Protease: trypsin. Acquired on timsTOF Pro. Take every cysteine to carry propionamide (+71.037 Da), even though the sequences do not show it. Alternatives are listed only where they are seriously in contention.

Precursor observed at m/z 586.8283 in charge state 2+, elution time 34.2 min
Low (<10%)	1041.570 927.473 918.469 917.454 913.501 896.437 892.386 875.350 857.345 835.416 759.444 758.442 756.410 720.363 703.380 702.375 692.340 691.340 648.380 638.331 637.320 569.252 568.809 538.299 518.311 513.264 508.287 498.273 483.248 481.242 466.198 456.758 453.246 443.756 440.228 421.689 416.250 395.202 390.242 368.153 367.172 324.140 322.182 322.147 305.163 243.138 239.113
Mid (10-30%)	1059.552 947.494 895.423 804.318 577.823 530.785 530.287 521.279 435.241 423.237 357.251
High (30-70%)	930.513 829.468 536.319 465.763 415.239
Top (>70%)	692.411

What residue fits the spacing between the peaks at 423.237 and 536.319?
Peak-to-peak difference 113.082; matches leucine or isoleucine (L/I), residue mass 113.084.

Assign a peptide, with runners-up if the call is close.
IETHK[Formyl]LTFR [very likely, 90%]

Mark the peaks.
y5 at 692.41, y7 at 930.51, y6 at 829.47, y4 at 536.32, y6(2+) at 415.24, y7(2+) at 465.76, y8(2+) isotope at 530.79, y8(2+) at 530.29, y8-H2O(2+) at 521.28, y8 at 1059.55, y3 at 423.24, p-H2O(2+) at 577.82, b5 at 637.32, a4 at 453.25, y7-H2O(2+) at 456.76, internal-THK[Formyl]L at 508.29, internal-THK[Formyl] at 395.20, y2-NH3 at 305.16, b2 at 243.14, b4 at 481.24, y4-H2O at 518.31, y7-NH3 at 913.50, y2 at 322.18, internal-TH at 239.11

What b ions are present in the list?
b2, b4 and b5.